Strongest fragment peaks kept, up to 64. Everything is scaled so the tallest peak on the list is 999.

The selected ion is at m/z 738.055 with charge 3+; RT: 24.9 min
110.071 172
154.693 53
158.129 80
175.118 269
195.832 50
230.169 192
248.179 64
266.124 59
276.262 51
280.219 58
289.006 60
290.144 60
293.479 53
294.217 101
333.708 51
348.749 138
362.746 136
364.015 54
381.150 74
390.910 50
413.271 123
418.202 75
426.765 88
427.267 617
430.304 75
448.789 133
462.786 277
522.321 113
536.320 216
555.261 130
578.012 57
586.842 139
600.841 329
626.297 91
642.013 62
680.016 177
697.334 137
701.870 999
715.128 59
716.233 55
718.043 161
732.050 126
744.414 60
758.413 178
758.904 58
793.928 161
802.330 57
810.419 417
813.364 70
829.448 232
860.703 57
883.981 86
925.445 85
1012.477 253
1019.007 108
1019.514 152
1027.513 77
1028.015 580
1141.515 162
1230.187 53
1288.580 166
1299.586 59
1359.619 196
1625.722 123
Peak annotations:
175.118 → y1 +R
290.144 → y2 +D
418.202 → y3 +Q
555.261 → y4 +H
626.297 → y5 +A
697.334 → y6 +A
810.419 → y7 +L
925.445 → y8 +D
1012.477 → y9 +S
1141.515 → y10 +E
1288.580 → y11 +F
1359.619 → y12 +A
1625.722 → y14 +HE
813.364 → y14++
294.217 → b1++ +(tmt)-K(tmt)
362.746 → b2++ +H
427.267 → b3++ +E
462.786 → b4++ +A
536.320 → b5++ +F
600.841 → b6++ +E
701.870 → b8++ +SD
758.413 → b9++ +L
793.928 → b10++ +A
829.448 → b11++ +A
1019.514 → b14++ +HQD
732.050 → precursor-H2O+++
266.124 → int HQ
381.150 → int HQD
110.071 → Imm-H
230.169 → cleaved tag
Sequence: (tmt)-K(tmt)HEAFESDLAAHQDR
Match confidence: 0.99
Modified residues: a TMT 6/10/11-plex tag on the N-terminus and a TMT 6/10/11-plex tag on K1
Chemical formula: C90[13C]8H152N26[15N]2O30
Calculated mass: 2211.1438 Da
Bond coverage: 14 of 14
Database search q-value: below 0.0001
Observed mass: 2211.143 Da
Residues whose order the peaks leave open: none

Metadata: Derived from Felis catus. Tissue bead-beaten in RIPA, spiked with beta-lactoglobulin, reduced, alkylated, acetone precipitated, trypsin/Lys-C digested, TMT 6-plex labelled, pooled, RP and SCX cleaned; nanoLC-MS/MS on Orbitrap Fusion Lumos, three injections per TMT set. The sample: material: kidney cortex. The peptides come from proteins digested with trypsin. Analysis was carried out on Orbitrap Fusion Lumos.